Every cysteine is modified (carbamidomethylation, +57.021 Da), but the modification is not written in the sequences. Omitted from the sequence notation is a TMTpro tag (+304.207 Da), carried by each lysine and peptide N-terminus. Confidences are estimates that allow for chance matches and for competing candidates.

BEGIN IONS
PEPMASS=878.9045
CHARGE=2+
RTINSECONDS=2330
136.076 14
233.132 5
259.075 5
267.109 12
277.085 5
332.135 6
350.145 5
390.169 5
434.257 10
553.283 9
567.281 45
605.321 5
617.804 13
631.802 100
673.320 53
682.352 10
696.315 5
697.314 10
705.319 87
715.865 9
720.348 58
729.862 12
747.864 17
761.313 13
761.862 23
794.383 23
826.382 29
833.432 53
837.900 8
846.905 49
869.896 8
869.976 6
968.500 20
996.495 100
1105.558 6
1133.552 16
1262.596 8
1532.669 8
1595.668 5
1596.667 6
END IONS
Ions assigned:
| m/z | ion |
|---|---|
| 761.313 | y6 |
| 434.257 | b1 +E |
| 605.321 | b3 +GN |
| 720.348 | b4 +D |
| 833.432 | b5 +L |
| 996.495 | b6 +Y |
| 1133.552 | b7 +H |
| 567.281 | b7 2+ |
| 1262.596 | b8 +E |
| 631.802 | b8 2+ |
| 705.319 | b9 2+ +M[+15.9949] |
| 761.862 | b10 2+ +I |
| 826.382 | b11 2+ +E |
| 697.314 | y6-CH4SO |
| 696.315 | b9-H2O 2+ |
| 968.500 | a6 |
| 1105.558 | a7 |
| 846.905 | precursor-CH4SO 2+ |
| 869.896 | precursor-H2O 2+ |
| 259.075 | internal-EM[+15.9949]-H2O |
| 267.109 | internal-HE |
| 277.085 | internal-EM[+15.9949] |
| 390.169 | internal-EM[+15.9949]I |
| 136.076 | imm. Y |
Proposed peptide: EGNDLYHEM[+15.9949]IES
How sure: very strong, 99%
Modifications: oxidation on M9
Precursor mass error: -0.1 ppm
Explained intensity: 78%
Cleavages seen: 10 of 11
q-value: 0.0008
From protein: ATP synthase F(1) complex catalytic subunit beta, mitochondrial (Atp5f1b, P56480)
Protein positions: 242-253
Species: Mus musculus
Neutral mass: 1755.794 Da

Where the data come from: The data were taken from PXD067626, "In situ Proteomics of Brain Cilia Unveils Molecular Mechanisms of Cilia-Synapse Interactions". Source organism: Mus musculus. Sample conditions: extract: streptavidin-enriched biotinylated proteins; fraction: fraction 1. Peptides were produced with trypsin as the protease. MS2 fragmentation method: HCD.